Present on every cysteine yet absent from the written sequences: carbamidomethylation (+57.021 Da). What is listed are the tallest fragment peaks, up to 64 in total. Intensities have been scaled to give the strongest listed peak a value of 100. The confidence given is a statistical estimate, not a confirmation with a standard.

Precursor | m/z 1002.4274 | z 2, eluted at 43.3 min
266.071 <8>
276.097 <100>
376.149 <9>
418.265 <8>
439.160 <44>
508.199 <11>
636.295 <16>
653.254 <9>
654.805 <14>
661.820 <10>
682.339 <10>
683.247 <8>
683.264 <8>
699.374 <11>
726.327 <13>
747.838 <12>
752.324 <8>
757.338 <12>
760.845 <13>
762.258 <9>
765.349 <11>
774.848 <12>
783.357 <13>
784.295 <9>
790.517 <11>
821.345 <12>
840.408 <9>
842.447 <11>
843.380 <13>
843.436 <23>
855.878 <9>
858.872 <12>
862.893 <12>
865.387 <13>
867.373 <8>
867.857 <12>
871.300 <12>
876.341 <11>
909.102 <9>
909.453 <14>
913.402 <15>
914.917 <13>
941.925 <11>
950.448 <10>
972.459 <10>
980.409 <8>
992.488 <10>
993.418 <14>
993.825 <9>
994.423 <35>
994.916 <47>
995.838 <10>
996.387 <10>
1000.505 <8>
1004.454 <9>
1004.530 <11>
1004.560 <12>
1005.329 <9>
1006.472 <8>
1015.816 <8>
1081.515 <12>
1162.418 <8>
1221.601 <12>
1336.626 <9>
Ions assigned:
- y2, 276.10
- y3, 439.16
- internal YTEN, 508.20
- b11(2+), 661.82
- b12(2+), 726.33
- b13-17(2+), 774.85
- b13(2+), 783.36
- b7, 842.45
- b14-18(2+), 855.88
- b15(2+), 913.40
- precursor-18(2+), 993.42
- y9, 1162.42
- b10, 1221.60
Best hit: TEKPCLLSEYTENYPC
Reliability: 35%
Alternatives: none found
Precursor neutral mass: 2002.840 Da

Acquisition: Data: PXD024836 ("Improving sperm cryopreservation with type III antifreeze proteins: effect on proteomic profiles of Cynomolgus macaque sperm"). Conditions of this sample: organism: Macaca fascicularis; material: sperm. Protein digestion was performed with trypsin. Spectra from timsTOF Pro.